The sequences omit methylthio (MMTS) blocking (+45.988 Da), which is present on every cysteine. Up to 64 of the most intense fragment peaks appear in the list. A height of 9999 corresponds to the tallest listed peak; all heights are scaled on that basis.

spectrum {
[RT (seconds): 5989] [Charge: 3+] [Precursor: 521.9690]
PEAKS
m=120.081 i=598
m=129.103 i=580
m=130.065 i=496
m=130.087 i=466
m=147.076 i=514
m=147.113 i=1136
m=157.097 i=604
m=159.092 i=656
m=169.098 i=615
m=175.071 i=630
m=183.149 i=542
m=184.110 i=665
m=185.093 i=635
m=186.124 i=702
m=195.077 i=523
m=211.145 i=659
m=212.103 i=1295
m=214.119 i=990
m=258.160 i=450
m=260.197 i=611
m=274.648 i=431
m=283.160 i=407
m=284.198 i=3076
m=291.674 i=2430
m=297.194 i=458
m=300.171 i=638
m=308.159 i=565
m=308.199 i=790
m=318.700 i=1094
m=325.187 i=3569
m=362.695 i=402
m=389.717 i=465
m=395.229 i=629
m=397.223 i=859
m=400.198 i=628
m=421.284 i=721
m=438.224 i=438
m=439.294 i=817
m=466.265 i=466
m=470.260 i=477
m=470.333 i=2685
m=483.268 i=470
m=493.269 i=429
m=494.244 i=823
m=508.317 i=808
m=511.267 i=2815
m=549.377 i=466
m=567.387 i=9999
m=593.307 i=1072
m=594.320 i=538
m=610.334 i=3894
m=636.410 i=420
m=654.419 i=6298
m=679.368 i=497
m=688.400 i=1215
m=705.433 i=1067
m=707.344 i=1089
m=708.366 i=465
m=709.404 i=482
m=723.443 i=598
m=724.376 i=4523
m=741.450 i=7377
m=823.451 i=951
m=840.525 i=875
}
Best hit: NPLWVNVSSPPLLK, probability 0.99
Chemical formula: C74H118N18O19
Calculated mass: 1562.8821 Da
Precursor error: +2.0 ppm
Share of listed intensity explained: 80%
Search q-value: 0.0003
Organism: Rattus norvegicus
Measured neutral mass: 1562.885 Da
Marked peaks: 147.113 y1; 260.197 y2; 470.333 y4; 567.387 y5; 284.198 y5²⁺; 654.419 y6; 741.450 y7; 840.525 y8; 212.103 b2; 325.187 b3; 511.267 b4; 610.334 b5; 724.376 b6; 823.451 b7; 129.103 y1-H2O; 130.087 y1-NH3; 636.410 y6-H2O; 723.443 y7-H2O; 195.077 b2-NH3; 308.159 b3-NH3; 494.244 b4-NH3; 593.307 b5-NH3; 184.110 a2; 297.194 a3; 483.268 a4; 147.076 internal SS-CO; 157.097 internal SP-CO; 175.071 internal SS; 183.149 internal PL-CO; 185.093 internal SP; 186.124 internal VN-CO; 211.145 internal PL; 214.119 internal VN; 300.171 internal LW; 308.199 internal PPL; 395.229 internal SPPL; 397.223 internal PLW; 400.198 internal WVN; 421.284 internal PPLL; 709.404 internal PLWVNV; 159.092 immonium W

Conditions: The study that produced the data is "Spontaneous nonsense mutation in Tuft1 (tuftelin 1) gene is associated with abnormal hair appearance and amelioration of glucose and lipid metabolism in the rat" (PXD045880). Taxon: Rattus norvegicus. Digested with trypsin. Note that the data were acquired on Orbitrap Exploris 480 with HCD fragmentation.